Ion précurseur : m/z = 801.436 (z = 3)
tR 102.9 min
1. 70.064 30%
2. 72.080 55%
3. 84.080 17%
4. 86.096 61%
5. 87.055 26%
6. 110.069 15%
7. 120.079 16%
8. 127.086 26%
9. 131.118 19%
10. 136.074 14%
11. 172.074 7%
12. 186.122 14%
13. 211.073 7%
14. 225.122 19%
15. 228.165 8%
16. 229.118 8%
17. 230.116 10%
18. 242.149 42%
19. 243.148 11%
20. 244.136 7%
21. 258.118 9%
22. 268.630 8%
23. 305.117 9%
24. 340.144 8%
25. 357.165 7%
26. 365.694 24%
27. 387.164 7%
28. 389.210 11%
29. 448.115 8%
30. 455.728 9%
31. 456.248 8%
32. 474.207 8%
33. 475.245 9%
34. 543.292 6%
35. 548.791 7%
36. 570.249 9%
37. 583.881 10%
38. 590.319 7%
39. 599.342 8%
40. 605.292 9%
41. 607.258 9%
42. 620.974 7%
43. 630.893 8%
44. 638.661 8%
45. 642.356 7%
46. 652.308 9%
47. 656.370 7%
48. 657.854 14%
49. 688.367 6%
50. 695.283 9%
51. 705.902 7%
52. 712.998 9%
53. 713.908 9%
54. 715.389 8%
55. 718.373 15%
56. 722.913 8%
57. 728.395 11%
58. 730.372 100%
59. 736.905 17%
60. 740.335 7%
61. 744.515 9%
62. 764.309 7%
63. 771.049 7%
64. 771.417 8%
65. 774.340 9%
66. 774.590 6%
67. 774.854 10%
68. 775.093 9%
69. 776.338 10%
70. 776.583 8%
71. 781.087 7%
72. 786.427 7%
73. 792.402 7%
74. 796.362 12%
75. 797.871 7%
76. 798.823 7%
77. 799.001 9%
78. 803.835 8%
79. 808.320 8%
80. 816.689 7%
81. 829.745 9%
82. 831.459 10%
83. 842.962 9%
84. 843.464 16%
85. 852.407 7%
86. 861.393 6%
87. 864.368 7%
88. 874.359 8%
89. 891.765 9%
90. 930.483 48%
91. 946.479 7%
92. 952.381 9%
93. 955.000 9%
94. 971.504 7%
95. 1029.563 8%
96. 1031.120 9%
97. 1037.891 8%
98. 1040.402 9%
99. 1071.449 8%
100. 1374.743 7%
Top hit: LQFTDILGTVK[+43.0058]NVSIPASQAEK (35%)
Observed mass: 2401.286 Da
Annotated peaks: {"y4": 475.245, "y7": 730.372, "y7²⁺": 365.694, "y8": 843.464, "y9": 930.483, "y10": 1029.563, "y12²⁺": 657.854, "y15²⁺": 786.427, "y16²⁺": 842.962, "b2": 242.149, "b5": 605.292, "b6": 718.373, "b7": 831.459, "b13²⁺": 736.905, "b2-NH3": 225.122, "b9-H2O": 971.504, "b13-NH3²⁺": 728.395, "b14-H2O²⁺": 771.417, "internal DI": 229.118, "imm. P": 70.064, "imm. V": 72.080, "imm. K-NH3": 84.080, "imm. L/I": 86.096, "imm. N": 87.055, "imm. F": 120.079}

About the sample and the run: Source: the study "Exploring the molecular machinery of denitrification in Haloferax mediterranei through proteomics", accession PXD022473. The sample was prepared from Haloferax mediterranei ATCC 33500. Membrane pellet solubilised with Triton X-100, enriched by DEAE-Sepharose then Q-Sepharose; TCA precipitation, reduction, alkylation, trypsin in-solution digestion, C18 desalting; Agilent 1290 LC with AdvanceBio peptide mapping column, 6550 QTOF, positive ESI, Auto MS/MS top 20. Recorded for this sample: strain: R-4 (ATCC 33500); material: membrane fraction (detergent micelles); genotype: wild type; treatment: anaerobic with 50 mM nitrate (denitrifying); time: 6 days anaerobic incubation; medium: 20% salt water with 0.5% yeast extract; extract: Triton X-100 solubilised membrane proteins; method: reversed-phase peptide LC, positive ESI QTOF, Auto MS/MS. The digestion used trypsin. The fragmentation method was CID.